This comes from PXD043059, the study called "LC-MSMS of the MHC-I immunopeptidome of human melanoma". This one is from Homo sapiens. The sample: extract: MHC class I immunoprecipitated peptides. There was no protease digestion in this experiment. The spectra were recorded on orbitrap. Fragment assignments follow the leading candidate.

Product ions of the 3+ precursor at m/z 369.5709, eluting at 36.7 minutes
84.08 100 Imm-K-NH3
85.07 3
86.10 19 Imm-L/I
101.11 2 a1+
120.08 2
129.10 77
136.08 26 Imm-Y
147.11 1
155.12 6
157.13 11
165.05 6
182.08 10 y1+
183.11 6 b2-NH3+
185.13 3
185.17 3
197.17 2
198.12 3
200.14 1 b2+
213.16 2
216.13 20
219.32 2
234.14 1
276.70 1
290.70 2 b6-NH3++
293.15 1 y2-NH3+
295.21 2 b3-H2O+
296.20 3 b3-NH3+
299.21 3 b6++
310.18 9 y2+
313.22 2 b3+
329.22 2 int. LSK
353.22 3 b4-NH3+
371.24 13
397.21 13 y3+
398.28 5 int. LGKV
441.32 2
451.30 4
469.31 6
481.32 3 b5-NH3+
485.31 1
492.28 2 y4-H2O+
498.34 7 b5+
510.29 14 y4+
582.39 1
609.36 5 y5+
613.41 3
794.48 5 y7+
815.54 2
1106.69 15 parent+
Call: KALGKVLSKY 0.99
Modifications: none; Mass error: +4.5 ppm; Intensity explained: 60%; Bond coverage: 7 of 9; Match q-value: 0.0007; Organism: Homo sapiens; Order taken from the database: K1-A2, G4-K5